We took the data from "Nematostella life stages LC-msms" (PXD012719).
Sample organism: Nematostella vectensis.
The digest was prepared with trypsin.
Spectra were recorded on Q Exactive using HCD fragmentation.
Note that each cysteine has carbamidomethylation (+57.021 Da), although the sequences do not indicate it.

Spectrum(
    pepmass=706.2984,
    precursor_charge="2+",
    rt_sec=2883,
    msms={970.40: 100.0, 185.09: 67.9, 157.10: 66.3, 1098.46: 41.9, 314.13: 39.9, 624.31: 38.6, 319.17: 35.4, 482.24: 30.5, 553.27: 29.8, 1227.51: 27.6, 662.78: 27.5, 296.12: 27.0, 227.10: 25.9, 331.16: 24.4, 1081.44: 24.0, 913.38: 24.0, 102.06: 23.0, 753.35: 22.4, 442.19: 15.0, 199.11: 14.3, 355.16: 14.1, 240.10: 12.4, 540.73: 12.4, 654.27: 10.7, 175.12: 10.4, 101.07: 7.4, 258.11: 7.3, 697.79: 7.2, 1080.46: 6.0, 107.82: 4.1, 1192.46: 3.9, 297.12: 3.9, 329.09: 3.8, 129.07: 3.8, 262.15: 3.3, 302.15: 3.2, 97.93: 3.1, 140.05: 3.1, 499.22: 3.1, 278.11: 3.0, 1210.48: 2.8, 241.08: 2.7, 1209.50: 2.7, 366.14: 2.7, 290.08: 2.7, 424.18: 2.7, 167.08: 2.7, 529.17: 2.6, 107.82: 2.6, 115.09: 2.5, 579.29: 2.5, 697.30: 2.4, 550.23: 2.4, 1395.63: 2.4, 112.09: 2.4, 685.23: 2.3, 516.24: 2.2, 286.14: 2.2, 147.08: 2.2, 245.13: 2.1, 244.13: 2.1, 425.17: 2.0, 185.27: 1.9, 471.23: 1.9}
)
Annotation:
* 175.12 = y1 +R
* 262.15 = y2 +S
* 319.17 = y3 +G
* 482.24 = y4 +Y
* 553.27 = y5 +A
* 624.31 = y6 +A
* 753.35 = y7 +E
* 913.38 = y8 +C
* 970.40 = y9 +G
* 1098.46 = y10 +Q
* 1227.51 = y11 +E
* 662.78 = y12++ +P
* 185.09 = b2 +SP
* 314.13 = b3 +E
* 442.19 = b4 +Q
* 499.22 = b5 +G
* 245.13 = y2-NH3
* 302.15 = y3-NH3
* 1080.46 = y10-H2O
* 1081.44 = y10-NH3
* 540.73 = y10-H2O++
* 1209.50 = y11-H2O
* 1210.48 = y11-NH3
* 654.27 = y12-NH3++
* 167.08 = b2-H2O
* 296.12 = b3-H2O
* 424.18 = b4-H2O
* 425.17 = b4-NH3
* 157.10 = a2
* 286.14 = a3
* 697.30 = parent-H2O++
* 697.79 = parent-NH3++
* 199.11 = PE-CO internal
* 227.10 = PE internal
* 240.10 = EQ-H2O internal
* 258.11 = EQ internal
* 290.08 = CE internal
* 355.16 = PEQ internal
* 101.07 = Imm-Q
* 102.06 = Imm-E
* 112.09 = Imm-R-NH3
Likeliest peptide: SPEQGCEAAYGSR
Assignment confidence: 0.99
Chemical formula: C56H86N18O23S; Calculated mass: 1410.5834 Da; Precursor mass error: -0.8 ppm; Neutral mass: 1410.582 Da; Order not fixed by the main ion series: none